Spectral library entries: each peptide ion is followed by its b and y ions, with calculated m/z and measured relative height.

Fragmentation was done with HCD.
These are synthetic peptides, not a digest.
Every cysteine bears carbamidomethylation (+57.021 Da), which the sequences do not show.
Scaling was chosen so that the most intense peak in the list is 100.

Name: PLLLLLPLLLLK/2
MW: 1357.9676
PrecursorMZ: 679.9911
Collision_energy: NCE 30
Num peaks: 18
211.14 100 b2
260.20 32 y2
324.23 91 b3
373.28 9 y3
437.31 79 b4
461.84 4 y8 2+
486.36 6 y4
550.40 53 b5
599.45 5 y5
663.48 24 b6
696.50 7 y6
760.53 15 b7
809.59 70 y7
873.62 13 b8
922.67 38 y8
986.70 10 b9
1035.75 31 y9
1148.84 29 y10

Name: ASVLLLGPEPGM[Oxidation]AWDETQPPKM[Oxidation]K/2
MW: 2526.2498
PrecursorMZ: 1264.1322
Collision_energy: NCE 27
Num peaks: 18
258.14 6 b3
371.23 25 b4
484.31 38 b5
519.30 6 y4
597.40 19 b6
616.35 100 y5
654.42 12 b7
845.45 6 y7
880.51 6 b9
937.43 25 y16 2+
965.94 44 y17 2+
974.50 6 y8
1022.48 25 y18 2+
1079.02 12 y19 2+
1647.75 19 y14
1873.85 12 y16
1911.92 12 b18
1930.87 25 y17

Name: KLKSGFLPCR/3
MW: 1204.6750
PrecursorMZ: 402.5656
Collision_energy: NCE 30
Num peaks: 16
175.12 7 y1
216.60 23 y3 2+
242.19 3 b2
273.15 2 y4 2+
331.21 1 b6 2+
335.15 8 y2
370.28 1 b3
387.75 1 b7 2+
432.20 100 y3
482.76 2 y8 2+
514.33 1 b5
539.30 3 y9 2+
545.29 7 y4
661.40 8 b6
774.49 2 b7
836.41 4 y7

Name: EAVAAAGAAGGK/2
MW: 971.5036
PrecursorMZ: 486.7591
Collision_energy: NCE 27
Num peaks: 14
147.11 4 y1
201.09 45 b2
261.16 6 y3
300.16 19 b3
301.67 3 y8 2+
337.19 5 y9 2+
386.72 3 y10 2+
403.23 5 y5
442.23 4 b5
460.25 55 y6
531.29 83 y7
602.33 91 y8
673.36 100 y9
772.43 28 y10

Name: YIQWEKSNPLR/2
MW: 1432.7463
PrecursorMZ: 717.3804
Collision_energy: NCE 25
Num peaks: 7
405.21 50 b3
579.31 100 y9 2+
586.33 25 y5
714.43 50 y6
843.47 50 y7
1029.55 75 y8
1157.61 25 y9